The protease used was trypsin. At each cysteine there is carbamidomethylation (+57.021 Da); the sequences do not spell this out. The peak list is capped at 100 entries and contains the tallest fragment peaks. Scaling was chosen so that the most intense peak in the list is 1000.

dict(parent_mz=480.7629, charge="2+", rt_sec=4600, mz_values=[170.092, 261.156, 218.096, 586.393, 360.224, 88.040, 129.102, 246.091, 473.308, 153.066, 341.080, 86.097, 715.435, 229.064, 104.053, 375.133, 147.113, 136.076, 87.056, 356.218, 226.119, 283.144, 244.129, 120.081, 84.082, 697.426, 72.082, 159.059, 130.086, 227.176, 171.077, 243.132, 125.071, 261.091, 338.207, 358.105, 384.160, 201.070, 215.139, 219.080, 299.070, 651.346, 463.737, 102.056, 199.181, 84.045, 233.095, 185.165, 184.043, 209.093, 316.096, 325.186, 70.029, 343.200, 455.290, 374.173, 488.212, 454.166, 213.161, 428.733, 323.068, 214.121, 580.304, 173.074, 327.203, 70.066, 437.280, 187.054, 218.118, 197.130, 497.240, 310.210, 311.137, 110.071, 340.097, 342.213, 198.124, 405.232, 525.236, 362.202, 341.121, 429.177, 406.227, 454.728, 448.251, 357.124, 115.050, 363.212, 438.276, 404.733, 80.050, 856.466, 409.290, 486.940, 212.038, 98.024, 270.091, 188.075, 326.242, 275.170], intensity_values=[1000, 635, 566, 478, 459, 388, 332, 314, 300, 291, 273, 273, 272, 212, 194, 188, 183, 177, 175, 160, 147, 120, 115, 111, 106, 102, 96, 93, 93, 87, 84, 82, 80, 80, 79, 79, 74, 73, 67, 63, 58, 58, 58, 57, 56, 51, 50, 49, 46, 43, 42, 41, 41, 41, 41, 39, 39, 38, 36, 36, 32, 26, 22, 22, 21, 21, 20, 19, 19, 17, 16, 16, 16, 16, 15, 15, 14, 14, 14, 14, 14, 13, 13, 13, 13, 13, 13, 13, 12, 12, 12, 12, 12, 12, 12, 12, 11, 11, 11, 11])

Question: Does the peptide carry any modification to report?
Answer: None to report.

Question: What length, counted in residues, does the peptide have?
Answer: 8 amino acid residues.

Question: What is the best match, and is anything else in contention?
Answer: {"NMELLVNK": "very strong, 99%"}

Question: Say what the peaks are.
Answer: [(72.08, "immonium V"), (84.05, "immonium E-H2O"), (84.08, "immonium K-NH3"), (86.10, "immonium L/I"), (87.06, "a1"), (102.06, "immonium E"), (104.05, "immonium M"), (129.10, "y1-H2O"), (130.09, "y1-NH3"), (147.11, "y1"), (185.17, "int(LV-CO)"), (199.18, "int(LL-CO)"), (213.16, "int(LV)"), (215.14, "int(EL-CO)"), (218.10, "a2"), (227.18, "int(LL)"), (229.06, "b2-NH3"), (233.10, "int(ME-CO)"), (243.13, "int(EL)"), (244.13, "y2-NH3"), (246.09, "b2"), (261.09, "int(ME)"), (261.16, "y2"), (326.24, "int(LLV)"), (327.20, "int(LVN)"), (338.21, "int(ELL-H2O)"), (342.21, "y3-H2O"), (343.20, "y3-NH3"), (356.22, "int(ELL)"), (357.12, "b3-H2O"), (358.11, "b3-NH3"), (360.22, "y3"), (374.17, "int(MEL)"), (375.13, "b3"), (473.31, "y4"), (488.21, "b4"), (586.39, "y5"), (697.43, "y6-H2O"), (715.44, "y6")]

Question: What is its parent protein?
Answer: Outer membrane efflux protein (HPATCC43504_00042, A0AAD1G2Z6, Helicobacter pylori), residues 419 to 426 (not unique: other genes encoding it, 41).